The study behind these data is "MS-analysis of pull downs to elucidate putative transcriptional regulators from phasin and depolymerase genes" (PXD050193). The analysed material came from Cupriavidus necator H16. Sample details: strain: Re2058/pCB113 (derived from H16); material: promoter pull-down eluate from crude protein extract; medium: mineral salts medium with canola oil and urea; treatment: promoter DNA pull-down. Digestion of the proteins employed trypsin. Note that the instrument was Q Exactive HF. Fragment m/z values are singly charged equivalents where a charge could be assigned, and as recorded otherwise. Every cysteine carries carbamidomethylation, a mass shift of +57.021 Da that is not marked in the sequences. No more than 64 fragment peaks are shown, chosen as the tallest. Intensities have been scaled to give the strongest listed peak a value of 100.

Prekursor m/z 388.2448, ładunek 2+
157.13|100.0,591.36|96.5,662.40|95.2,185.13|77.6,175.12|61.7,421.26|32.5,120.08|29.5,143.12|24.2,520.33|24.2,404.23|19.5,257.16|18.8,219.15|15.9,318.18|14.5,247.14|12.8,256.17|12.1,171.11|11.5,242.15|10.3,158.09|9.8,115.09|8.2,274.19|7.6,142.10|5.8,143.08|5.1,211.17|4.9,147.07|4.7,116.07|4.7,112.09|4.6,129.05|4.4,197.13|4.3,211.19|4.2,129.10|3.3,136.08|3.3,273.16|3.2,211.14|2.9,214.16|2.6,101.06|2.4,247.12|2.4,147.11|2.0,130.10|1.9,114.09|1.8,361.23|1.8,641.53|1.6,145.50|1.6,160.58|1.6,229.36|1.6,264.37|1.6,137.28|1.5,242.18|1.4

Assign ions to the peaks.
| m/z | ion |
|---|---|
| 112.09 | immonium R-NH3 |
| 115.09 | internal-AA-CO |
| 120.08 | immonium F |
| 143.08 | internal-AA |
| 143.12 | internal-AV-CO |
| 157.13 | a2 |
| 158.09 | y1-NH3 |
| 171.11 | internal-AV |
| 175.12 | y1 |
| 185.13 | b2 |
| 219.15 | internal-VF-CO |
| 242.15 | internal-AAV |
| 247.14 | internal-VF |
| 256.17 | b3 |
| 257.16 | y2-NH3 |
| 274.19 | y2 |
| 318.18 | internal-AVF |
| 404.23 | y3-NH3 |
| 421.26 | y3 |
| 520.33 | y4 |
| 591.36 | y5 |
| 662.40 | y6 |

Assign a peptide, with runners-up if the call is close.
IAAVFVR
Est. probability: 0.99

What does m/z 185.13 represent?
m/z 185.13 is labelled b2, which refers to the first 2 residues (IA), charge 1+.

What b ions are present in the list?
b2 and b3.

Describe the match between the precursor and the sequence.
Taking 388.2449 as the calculated m/z, the error equals -0.2 ppm.